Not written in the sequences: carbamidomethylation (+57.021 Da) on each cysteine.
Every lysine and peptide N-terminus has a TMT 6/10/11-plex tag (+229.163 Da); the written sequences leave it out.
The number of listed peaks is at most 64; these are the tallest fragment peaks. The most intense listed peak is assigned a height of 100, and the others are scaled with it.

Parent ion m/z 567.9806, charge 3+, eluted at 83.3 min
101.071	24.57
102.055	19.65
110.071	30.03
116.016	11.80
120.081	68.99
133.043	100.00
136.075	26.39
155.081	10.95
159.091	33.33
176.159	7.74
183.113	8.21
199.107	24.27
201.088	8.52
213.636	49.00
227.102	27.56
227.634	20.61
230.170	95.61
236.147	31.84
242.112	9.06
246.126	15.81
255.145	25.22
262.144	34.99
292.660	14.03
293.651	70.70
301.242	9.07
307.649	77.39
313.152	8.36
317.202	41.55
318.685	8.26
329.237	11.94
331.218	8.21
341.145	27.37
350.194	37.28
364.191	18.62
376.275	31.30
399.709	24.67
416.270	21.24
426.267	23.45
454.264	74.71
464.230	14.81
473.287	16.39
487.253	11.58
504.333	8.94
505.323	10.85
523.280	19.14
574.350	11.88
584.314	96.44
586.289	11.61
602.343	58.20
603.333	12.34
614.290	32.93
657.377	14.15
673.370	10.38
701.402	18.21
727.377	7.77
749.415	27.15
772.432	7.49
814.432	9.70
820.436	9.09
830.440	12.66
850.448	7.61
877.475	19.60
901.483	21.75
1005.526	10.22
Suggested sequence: VSWFQQIPGSAPR - 99%
Chemical formula: C76[13C]4H121N20[15N]O20; Precursor error: -0.1 ppm; Explained intensity: 33%; Bond coverage: 8 of 12; Observed mass: 1700.920 Da; Peptide ends: one end was not made by the enzyme; Residues the ladder does not order: G9-R13
Matched peaks: 101.07 Imm-Q; 120.08 Imm-F; 159.09 Imm-W; 230.17 whole tag; 242.11 PGS internal; 255.15 y2-NH3; 292.66 y6^2; 301.24 a1; 329.24 b1; 416.27 b2; 487.25 y5; 574.35 a3; 584.31 y6; 602.34 b3; 749.42 b4; 877.48 b5; 1005.53 b6

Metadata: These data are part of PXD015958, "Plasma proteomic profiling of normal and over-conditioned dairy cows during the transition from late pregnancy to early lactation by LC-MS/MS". Organism(s): Bos taurus. Recorded for this sample: strain: Holstein; material: blood plasma. Enzymatic digestion was performed using trypsin. Spectrometer: Q Exactive Plus.